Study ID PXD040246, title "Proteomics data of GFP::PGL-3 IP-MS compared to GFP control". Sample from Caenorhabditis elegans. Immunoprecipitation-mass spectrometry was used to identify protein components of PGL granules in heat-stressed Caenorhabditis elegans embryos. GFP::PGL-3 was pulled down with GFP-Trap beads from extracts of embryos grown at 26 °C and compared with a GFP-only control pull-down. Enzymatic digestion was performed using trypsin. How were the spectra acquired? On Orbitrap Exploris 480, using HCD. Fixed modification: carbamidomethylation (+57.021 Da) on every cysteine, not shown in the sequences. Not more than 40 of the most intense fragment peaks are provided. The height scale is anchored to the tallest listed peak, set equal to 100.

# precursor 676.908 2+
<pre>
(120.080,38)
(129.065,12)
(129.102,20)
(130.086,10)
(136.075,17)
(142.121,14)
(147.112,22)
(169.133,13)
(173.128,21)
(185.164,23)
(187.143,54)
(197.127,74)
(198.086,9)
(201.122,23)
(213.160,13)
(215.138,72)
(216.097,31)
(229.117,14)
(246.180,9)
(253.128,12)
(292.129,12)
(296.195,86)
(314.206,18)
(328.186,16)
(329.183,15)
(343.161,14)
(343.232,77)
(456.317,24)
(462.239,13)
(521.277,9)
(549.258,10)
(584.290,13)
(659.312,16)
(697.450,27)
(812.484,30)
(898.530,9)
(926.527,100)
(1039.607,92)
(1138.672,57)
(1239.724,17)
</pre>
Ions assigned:
y1: 147.11
y2: 246.18
y3: 343.23
y4: 456.32
y6: 697.45
y7: 812.48
y8: 926.53
y9: 1039.61
y10: 1138.67
y11: 1239.72
b2: 215.14
b3: 314.21
y1-18: 129.10
y1-17: 130.09
b2-18: 197.13
b3-18: 296.20
a2: 187.14
int(TV-28): 173.13
int(VL-28): 185.16
int(TV): 201.12
int(VL): 213.16
int(DI): 229.12
int(LND): 343.16
Sequence: ITVLNDIQLPVK
Certainty: very strong
Residues whose order the peaks leave open: I7-Q8